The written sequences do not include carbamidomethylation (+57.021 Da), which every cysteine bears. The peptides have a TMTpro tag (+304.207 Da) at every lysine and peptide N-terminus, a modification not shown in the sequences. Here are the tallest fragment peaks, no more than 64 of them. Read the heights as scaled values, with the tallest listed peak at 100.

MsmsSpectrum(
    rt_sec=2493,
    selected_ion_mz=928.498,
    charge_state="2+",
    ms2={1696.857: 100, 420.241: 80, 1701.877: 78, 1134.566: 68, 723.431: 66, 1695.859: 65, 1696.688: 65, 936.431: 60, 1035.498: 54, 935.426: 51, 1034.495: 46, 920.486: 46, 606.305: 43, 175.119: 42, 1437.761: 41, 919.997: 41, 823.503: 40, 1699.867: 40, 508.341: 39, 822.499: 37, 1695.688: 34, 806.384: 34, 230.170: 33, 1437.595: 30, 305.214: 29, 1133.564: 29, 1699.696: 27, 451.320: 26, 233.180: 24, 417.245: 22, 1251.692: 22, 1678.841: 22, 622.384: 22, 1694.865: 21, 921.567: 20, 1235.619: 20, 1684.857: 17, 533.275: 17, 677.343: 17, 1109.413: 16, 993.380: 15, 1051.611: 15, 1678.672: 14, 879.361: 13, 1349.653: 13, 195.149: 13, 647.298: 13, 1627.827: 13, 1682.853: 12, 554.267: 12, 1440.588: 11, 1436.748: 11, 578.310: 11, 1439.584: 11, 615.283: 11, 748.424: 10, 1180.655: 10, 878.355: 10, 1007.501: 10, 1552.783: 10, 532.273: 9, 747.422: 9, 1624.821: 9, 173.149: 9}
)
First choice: DGEAEEVVTNGK - 99%
Mods: only the fixed ones
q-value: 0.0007
Source protein: Protein-arginine deiminase type-2 (Padi2, Q08642)
Organism: Mus musculus
Precursor neutral mass: 1854.981 Da
Marked peaks: {"y1 +K": 451.320, "y2 +G": 508.341, "y3 +N": 622.384, "y4 +T": 723.431, "y5 +V": 822.499, "y6 +V": 921.567, "y11": 1436.748, "b1 +D": 420.241, "b3 +GE": 606.305, "b4 +A": 677.343, "b5 +E": 806.384, "b6 +E": 935.426, "b7 +V": 1034.495, "b8 +V": 1133.564, "a3": 578.310, "tag ion": 305.214, "b6 M+1": 936.431, "b7 M+1": 1035.498}

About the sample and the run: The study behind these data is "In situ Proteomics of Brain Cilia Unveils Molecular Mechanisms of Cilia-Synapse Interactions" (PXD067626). Species: Mus musculus. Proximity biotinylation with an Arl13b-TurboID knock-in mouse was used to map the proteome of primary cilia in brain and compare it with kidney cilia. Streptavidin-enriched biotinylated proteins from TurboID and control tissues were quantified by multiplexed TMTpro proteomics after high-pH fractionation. The sample: extract: streptavidin-enriched biotinylated proteins; fraction: fraction 1. Digested with trypsin. The technique used to fragment the peptides was HCD.